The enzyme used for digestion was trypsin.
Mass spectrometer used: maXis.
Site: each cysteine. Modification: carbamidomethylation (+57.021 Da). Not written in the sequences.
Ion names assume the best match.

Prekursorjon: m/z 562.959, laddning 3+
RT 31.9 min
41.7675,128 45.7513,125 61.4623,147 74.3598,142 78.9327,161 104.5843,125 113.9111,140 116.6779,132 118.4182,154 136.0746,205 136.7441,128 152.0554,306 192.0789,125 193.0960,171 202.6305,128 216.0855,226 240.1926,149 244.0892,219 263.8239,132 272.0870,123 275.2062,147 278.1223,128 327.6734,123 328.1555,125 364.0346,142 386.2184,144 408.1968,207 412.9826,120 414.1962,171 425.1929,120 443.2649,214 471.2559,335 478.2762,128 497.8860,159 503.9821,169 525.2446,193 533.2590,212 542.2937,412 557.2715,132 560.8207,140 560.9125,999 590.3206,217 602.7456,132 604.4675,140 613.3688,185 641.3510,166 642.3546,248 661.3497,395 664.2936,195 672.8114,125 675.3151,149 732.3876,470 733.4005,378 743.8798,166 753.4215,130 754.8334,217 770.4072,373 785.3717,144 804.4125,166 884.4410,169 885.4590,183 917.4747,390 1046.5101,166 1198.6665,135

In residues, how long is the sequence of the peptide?
Length: 16 residues.

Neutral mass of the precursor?
From (m/z − 1.00728) × 3 we get 1685.855 Da.

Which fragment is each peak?
275.2062 = y2 | 590.3206 = y5 | 661.3497 = y6 | 732.3876 = y7 | 917.4747 = y9 | 1046.5101 = y10 | 471.2559 = b4 | 542.2937 = b5 | 641.3510 = b6 | 770.4072 = b7 | 884.4410 = b8 | 443.2649 = y4-H2O | 613.3688 = a6 | 414.1962 = int NEVA

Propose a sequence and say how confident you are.
KNEVAVENAAAEEGKK, 0.99